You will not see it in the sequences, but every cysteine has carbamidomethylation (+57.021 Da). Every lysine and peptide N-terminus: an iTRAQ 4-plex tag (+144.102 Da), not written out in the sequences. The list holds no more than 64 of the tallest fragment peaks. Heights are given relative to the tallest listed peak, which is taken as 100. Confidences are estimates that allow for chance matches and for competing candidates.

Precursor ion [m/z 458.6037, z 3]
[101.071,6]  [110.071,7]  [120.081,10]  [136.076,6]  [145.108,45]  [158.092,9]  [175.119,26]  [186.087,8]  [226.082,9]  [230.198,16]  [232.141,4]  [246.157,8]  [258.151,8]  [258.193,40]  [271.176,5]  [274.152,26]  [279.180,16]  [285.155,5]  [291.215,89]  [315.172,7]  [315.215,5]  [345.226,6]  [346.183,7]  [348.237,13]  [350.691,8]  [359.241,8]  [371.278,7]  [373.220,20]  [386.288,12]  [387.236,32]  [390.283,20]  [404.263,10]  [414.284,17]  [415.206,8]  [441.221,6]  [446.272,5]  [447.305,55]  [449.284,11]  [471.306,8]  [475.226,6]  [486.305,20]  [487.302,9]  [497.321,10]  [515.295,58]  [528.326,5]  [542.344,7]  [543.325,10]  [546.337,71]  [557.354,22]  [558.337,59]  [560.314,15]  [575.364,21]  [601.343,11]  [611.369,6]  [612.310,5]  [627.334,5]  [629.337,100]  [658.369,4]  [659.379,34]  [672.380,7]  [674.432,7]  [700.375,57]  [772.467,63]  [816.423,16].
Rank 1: EIQNAVQGVK [99%]
Modifications: only the fixed ones | Formula: C54[13C]6H104N16[15N]2O18 | Monoisotopic mass: 1372.7918 Da | Error: -1.8 ppm | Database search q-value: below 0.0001 | Protein match: Clusterin (Clu, Q06890) | Measured neutral mass: 1372.789 Da
Fragment annotation: 291.215 (y1), 390.283 (y2), 447.305 (y3), 575.364 (y4), 674.432 (y5), 274.152 (b1), 387.236 (b2), 515.295 (b3), 629.337 (b4), 700.375 (b5), 557.354 (y4-H2O), 558.337 (y4-NH3), 612.310 (b4-NH3), 246.157 (a1), 359.241 (a2), 487.302 (a3), 601.343 (a4), 672.380 (a5), 158.092 (int(NA-CO)), 186.087 (int(NA)), 285.155 (int(NAV)), 101.071 (imm Q), 145.108 (cleaved tag)

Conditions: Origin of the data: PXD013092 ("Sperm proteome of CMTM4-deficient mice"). organism=Mus musculus. Recorded for this sample: material: sperm; itraq mix: Cmtm4 knockout and wild type. Proteolytic enzyme: trypsin. The mass spectrometer was Q Exactive.